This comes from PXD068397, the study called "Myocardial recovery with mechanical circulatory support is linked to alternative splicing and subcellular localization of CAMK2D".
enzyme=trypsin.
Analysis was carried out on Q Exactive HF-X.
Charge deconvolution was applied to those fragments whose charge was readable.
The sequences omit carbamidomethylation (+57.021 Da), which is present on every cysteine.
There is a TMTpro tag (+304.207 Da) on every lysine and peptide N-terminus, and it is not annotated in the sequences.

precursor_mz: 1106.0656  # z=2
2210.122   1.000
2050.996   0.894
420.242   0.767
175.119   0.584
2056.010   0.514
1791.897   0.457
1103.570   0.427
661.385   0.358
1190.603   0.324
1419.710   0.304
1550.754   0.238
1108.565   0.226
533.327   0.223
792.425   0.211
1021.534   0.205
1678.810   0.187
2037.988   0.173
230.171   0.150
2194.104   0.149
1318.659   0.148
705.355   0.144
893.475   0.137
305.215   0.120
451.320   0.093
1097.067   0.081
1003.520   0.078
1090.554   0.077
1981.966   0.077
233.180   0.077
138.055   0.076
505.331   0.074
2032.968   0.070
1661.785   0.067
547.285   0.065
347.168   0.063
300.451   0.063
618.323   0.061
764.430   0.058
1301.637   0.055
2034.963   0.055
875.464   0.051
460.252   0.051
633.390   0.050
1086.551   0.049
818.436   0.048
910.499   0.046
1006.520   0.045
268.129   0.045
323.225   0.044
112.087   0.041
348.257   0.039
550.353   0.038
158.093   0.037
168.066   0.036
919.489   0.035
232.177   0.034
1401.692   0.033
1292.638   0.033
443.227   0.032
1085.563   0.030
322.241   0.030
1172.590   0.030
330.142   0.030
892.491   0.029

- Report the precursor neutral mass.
  2210.117 Da, where the mass equals 2 times (m/z − 1.00728).

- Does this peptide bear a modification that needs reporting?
  Negative.

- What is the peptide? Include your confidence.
  DIQMTQTPSSLSASLGDR (near certain)

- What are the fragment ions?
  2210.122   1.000 unknown
2050.996   0.894 unknown
420.242   0.767 b1
175.119   0.584 y1
2056.010   0.514 unknown
1791.897   0.457 y17
1103.570   0.427 unknown
661.385   0.358 b3
1190.603   0.324 y12
1419.710   0.304 y14
1550.754   0.238 y15
1108.565   0.226 unknown
533.327   0.223 b2
792.425   0.211 b4
1021.534   0.205 b6
1678.810   0.187 y16
2037.988   0.173 unknown
230.171   0.150 unknown
2194.104   0.149 unknown
1318.659   0.148 y13
705.355   0.144 y7
893.475   0.137 b5
305.215   0.120 cleaved tag
451.320   0.093 unknown
1097.067   0.081 p-H2O(2+)
1003.520   0.078 b6-H2O
1090.554   0.077 unknown
1981.966   0.077 unknown
233.180   0.077 unknown
138.055   0.076 unknown
505.331   0.074 a2
2032.968   0.070 unknown
1661.785   0.067 y16-NH3
547.285   0.065 y5
347.168   0.063 y3
300.451   0.063 unknown
618.323   0.061 y6
764.430   0.058 a4
1301.637   0.055 y13-NH3
2034.963   0.055 unknown
875.464   0.051 b5-H2O
460.252   0.051 y4
633.390   0.050 a3
1086.551   0.049 unknown
818.436   0.048 y8
910.499   0.046 unknown
1006.520   0.045 unknown
268.129   0.045 unknown
323.225   0.044 unknown
112.087   0.041 immonium R-NH3
348.257   0.039 unknown
550.353   0.038 unknown
158.093   0.037 y1-NH3
168.066   0.036 unknown
919.489   0.035 unknown
232.177   0.034 unknown
1401.692   0.033 y14-H2O
1292.638   0.033 unknown
443.227   0.032 y4-NH3
1085.563   0.030 unknown
322.241   0.030 unknown
1172.590   0.030 y12-H2O
330.142   0.030 y3-NH3
892.491   0.029 unknown